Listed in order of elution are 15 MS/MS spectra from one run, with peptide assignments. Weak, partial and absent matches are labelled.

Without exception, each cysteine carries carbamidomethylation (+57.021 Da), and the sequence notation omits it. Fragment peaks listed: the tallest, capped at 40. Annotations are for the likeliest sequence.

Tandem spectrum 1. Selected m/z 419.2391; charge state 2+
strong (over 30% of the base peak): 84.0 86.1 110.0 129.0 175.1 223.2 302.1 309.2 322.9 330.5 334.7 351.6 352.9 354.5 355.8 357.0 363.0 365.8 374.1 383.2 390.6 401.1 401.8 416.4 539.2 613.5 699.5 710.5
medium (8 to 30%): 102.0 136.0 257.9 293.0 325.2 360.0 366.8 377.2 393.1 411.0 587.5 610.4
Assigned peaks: none
Proposed peptide: not identified

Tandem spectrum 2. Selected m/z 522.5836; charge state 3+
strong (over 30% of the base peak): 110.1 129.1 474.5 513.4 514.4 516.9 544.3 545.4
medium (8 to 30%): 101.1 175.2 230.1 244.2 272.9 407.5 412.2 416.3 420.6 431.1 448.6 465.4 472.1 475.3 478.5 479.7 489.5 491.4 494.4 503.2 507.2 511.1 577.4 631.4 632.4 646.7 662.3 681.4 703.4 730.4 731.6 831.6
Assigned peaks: none
Proposed peptide: no reliable match

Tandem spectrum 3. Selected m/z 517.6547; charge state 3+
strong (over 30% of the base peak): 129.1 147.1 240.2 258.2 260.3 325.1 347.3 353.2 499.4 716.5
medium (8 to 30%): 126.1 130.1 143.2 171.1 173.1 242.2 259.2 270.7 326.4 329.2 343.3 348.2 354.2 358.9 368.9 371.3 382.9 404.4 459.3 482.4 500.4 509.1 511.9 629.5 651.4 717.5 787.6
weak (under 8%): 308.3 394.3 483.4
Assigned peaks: none
Proposed peptide: no reliable match

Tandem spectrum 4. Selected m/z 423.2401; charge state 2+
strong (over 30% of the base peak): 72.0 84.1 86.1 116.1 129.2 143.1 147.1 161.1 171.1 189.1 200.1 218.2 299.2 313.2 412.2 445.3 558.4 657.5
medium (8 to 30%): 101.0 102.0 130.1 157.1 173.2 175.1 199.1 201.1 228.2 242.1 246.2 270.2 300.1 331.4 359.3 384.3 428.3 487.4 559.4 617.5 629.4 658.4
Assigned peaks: y1 (147.1), y2 (218.2), y3 (331.4), y4 (445.3), y5 (558.4), y6 (629.4), y1-H2O (129.2), y3-H2O (313.2), y4-NH3 (428.3), b2-H2O (199.1), b3-H2O (270.2), a1 (102.0), a2 (189.1), immonium L/I (86.1), y5 iso1 (559.4)
Proposed peptide: ESAINLAK, probability 98%
Molecular formula: C36H64N10O13
Precursor mass error: +0.3 ppm
Cleavages seen: 6 of 7
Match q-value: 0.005

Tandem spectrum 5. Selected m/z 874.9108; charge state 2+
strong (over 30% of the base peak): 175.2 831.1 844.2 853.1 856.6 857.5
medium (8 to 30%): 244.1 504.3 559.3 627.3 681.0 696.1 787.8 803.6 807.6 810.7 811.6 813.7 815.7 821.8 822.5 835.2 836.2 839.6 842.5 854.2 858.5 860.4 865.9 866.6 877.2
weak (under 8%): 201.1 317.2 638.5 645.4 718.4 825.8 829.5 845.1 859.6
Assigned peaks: none
Proposed peptide: unknown

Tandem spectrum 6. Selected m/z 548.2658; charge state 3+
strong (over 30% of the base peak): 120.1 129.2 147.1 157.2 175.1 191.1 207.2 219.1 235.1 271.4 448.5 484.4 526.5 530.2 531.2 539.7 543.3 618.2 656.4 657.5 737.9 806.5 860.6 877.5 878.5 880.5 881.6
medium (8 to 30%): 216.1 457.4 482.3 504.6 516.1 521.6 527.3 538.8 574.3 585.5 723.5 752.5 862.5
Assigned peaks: none
Proposed peptide: unknown

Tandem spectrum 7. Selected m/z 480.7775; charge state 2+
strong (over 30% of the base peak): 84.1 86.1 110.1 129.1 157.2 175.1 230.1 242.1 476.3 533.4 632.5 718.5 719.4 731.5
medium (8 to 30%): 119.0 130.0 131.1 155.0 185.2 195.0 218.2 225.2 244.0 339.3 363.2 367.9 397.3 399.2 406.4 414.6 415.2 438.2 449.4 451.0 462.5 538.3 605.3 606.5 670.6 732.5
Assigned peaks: y1 (175.1), y3 (363.2), y4 (476.3), y5 (533.4), y6 (632.5), y7 (731.5), b2 (230.1), y1-H2O (157.2), immonium L/I (86.1), y7 iso1 (732.5)
Proposed peptide: TQVVGLTSR, probability 95%
Molecular formula: C40H73N13O14
Precursor mass error: +0.5 ppm
Cleavages seen: 6 of 8
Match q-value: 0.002

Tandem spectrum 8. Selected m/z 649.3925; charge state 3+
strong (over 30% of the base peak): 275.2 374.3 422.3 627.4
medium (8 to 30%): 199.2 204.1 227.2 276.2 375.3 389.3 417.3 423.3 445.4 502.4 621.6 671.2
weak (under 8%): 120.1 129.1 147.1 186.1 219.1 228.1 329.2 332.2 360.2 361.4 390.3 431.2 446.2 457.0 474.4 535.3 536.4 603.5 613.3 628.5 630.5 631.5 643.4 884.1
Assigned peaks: none
Proposed peptide: none found

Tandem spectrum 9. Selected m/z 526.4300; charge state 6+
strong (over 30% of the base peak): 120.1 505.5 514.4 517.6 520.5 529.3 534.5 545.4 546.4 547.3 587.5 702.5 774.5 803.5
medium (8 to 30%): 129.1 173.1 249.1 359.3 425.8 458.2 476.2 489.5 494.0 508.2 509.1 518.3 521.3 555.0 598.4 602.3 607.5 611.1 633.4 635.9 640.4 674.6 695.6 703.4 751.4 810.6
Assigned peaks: none
Proposed peptide: no reliable match

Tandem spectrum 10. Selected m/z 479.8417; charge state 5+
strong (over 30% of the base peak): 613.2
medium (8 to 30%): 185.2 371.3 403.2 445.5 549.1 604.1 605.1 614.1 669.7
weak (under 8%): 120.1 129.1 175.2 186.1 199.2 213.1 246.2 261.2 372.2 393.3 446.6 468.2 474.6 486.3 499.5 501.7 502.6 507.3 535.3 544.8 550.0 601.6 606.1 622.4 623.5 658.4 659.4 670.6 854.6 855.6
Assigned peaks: none
Proposed peptide: no confident match

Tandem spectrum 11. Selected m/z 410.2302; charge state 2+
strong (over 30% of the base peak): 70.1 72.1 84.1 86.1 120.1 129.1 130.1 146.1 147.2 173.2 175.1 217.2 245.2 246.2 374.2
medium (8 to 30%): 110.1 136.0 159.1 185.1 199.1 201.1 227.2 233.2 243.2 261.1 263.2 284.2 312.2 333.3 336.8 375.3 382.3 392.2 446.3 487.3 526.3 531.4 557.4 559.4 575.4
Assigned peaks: none
Proposed peptide: none found

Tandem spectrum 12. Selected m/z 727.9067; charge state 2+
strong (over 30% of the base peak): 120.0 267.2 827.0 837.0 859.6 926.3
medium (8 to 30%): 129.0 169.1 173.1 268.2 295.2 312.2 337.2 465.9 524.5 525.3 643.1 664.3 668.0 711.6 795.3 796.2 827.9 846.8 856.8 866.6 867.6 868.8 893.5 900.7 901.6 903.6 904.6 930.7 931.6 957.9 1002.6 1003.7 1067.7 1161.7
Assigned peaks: y7 (903.6), y8 (1002.6), y11^2+ (643.1), y1-H2O (129.0), immonium F (120.0), y8 iso1 (1003.7)
Proposed peptide: IGPNAVYAFVLYK, probability 55% or another sequence or form, probability 45%

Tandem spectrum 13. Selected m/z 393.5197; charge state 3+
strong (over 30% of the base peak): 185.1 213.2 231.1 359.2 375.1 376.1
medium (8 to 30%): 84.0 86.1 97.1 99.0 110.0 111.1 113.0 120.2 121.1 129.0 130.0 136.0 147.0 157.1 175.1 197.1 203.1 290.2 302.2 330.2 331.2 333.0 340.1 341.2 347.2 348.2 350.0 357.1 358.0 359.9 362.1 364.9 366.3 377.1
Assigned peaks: y2 (290.2), y3 (347.2), b4-H2O (375.1), b8-H2O^2+ (359.2), b2-H2O or y1-H2O (157.1), y1 or b2 (175.1), immonium F (120.2)
Proposed peptide: SSAFAAAEPGDR, probability 20% or RSCSGRAGGDR, probability 5% or another sequence or form, probability 75%

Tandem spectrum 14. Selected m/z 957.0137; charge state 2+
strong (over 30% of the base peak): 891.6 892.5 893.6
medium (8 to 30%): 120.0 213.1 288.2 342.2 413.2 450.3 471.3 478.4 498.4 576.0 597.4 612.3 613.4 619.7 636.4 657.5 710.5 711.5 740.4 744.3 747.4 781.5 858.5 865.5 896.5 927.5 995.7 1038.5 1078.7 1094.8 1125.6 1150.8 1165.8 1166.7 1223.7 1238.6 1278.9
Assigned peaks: none
Proposed peptide: not identified

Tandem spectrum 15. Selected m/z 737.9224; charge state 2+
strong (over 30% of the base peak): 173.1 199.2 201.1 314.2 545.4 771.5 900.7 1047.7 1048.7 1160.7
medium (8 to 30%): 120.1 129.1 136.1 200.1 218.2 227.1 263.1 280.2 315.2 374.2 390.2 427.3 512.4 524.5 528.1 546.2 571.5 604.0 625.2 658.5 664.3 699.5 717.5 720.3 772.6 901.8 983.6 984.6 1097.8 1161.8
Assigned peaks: none
Proposed peptide: not identified

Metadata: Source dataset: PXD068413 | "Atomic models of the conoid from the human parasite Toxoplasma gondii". Source organism: Toxoplasma gondii. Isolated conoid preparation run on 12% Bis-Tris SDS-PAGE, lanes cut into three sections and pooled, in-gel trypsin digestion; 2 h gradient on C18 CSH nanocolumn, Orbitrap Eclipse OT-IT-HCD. The digesting enzyme was trypsin. MS/MS acquired on Orbitrap Eclipse. MS2 resolution: low (0.5 m/z tolerance).